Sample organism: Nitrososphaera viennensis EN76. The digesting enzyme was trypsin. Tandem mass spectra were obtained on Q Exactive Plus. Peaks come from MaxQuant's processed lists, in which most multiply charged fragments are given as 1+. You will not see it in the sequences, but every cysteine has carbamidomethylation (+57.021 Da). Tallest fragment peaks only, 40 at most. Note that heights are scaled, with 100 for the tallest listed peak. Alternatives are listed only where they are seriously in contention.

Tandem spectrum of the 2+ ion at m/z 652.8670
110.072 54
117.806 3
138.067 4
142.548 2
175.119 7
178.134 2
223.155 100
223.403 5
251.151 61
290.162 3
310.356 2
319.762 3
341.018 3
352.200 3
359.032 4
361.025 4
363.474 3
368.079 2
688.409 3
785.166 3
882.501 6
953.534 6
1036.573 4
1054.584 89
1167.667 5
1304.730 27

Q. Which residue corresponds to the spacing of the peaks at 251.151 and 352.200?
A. A gap of 101.049 fits threonine (T), residue mass 101.048.

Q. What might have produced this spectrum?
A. HITAGHGIMLVR
Confidence: 0.99

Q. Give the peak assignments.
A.
mz,ion
110.072,immonium H
175.119,y1+
223.155,a2+
251.151,b2+
352.200,b3+
882.501,y8+
953.534,y9+
1036.573,y10-H2O+
1054.584,y10+
1167.667,y11+
1304.730,p+

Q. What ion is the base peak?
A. The signal at m/z 223.155 is annotated a2+: the first 2 residues (HI), charge 1+, minus CO.

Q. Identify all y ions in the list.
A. y1, y8, y9, y10 and y11.